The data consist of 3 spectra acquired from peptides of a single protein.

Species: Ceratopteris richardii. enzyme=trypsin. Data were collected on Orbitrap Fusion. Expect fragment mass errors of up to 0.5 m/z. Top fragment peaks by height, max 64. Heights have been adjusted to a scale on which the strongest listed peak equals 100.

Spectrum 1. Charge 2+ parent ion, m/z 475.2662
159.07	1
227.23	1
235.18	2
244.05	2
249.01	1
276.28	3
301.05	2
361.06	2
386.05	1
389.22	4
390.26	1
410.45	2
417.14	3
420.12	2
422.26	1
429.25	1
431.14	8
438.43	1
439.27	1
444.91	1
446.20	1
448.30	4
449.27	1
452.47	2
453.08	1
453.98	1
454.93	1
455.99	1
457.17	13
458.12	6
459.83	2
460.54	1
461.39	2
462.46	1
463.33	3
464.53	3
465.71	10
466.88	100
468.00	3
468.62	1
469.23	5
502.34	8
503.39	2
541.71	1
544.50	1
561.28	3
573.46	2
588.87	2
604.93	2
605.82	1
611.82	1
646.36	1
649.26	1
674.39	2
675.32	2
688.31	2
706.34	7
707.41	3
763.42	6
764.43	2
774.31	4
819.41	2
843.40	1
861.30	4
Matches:
#1 WGGFLITR 0.99
Assignments:
m/z 276.28: y2
m/z 301.05: b3
m/z 389.22: y3
m/z 390.26: y3 iso1
m/z 431.14: b4-NH3
m/z 448.30: b4
m/z 449.27: b4 iso1
m/z 502.34: y4
m/z 503.39: y4 iso1
m/z 561.28: b5
m/z 674.39: b6
m/z 688.31: y6-H2O
m/z 706.34: y6
m/z 707.41: y6 iso1
m/z 763.42: y7
m/z 764.43: y7 iso1

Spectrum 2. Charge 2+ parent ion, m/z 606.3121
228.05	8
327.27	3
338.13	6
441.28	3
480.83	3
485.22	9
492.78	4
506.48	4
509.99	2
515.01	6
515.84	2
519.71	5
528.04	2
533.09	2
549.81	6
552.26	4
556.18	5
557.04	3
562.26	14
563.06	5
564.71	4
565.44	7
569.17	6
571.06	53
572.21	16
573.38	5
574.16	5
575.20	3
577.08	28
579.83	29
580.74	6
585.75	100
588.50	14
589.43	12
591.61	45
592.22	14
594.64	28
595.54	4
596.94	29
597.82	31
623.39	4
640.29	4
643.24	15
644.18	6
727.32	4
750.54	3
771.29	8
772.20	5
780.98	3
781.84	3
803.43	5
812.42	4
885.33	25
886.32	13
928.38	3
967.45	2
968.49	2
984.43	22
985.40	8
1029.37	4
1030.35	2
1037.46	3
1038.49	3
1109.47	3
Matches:
#1 LNVNQASFYR 0.99
Assignments:
m/z 228.05: b2
m/z 327.27: b3
m/z 338.13: y2
m/z 441.28: b4
m/z 485.22: y3
m/z 492.78: y8++
m/z 549.81: y9++
m/z 552.26: b5-NH3
m/z 569.17: b5
m/z 572.21: y4
m/z 573.38: y4 iso1
m/z 640.29: b6
m/z 643.24: y5
m/z 644.18: y5 iso1
m/z 727.32: b7
m/z 771.29: y6
m/z 772.20: y6 iso1
m/z 885.33: y7
m/z 886.32: y7 iso1
m/z 967.45: y8-NH3
m/z 984.43: y8
m/z 985.40: y8 iso1
m/z 1037.46: b9

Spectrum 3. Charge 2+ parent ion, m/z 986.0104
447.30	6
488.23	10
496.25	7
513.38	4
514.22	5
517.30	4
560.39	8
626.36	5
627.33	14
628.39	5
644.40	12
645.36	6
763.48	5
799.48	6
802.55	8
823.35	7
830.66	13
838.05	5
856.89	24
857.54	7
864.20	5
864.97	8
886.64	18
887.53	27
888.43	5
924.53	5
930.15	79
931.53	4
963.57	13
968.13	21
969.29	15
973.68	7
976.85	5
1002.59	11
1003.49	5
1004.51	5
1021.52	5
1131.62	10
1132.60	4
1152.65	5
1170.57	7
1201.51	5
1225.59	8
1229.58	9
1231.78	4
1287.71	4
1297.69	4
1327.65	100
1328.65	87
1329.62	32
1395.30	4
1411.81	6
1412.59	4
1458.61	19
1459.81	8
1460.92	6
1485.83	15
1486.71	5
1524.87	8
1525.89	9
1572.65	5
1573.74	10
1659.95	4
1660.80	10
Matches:
#1 VVLSNMPVEAEEIIGNEK 0.99
Assignments:
m/z 447.30: y4
m/z 496.25: b5-NH3
m/z 513.38: b5
m/z 560.39: y5
m/z 626.36: b6-H2O
m/z 627.33: b6-NH3
m/z 628.39: b6-NH3 iso1
m/z 644.40: b6
m/z 645.36: b6 iso1
m/z 802.55: y7
m/z 823.35: b8-NH3
m/z 830.66: y15++
m/z 931.53: y8
m/z 1002.59: y9
m/z 1003.49: y9 iso1
m/z 1131.62: y10
m/z 1132.60: y10 iso1
m/z 1152.65: b11-NH3
m/z 1327.65: y12
m/z 1328.65: y12 iso1
m/z 1411.81: b13
m/z 1458.61: y13
m/z 1524.87: b14
m/z 1525.89: b14 iso1
m/z 1659.95: y15

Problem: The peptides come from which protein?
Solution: Aminopeptidase (KP509_09G084800, A0A8T2U8N0).

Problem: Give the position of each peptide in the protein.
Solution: VVLSNMPVEAEEIIGNEK (202-219), LNVNQASFYR (574-583), WGGFLITR (839-846).

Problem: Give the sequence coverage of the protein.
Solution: Coverage: 36 of 917 residues, 4%.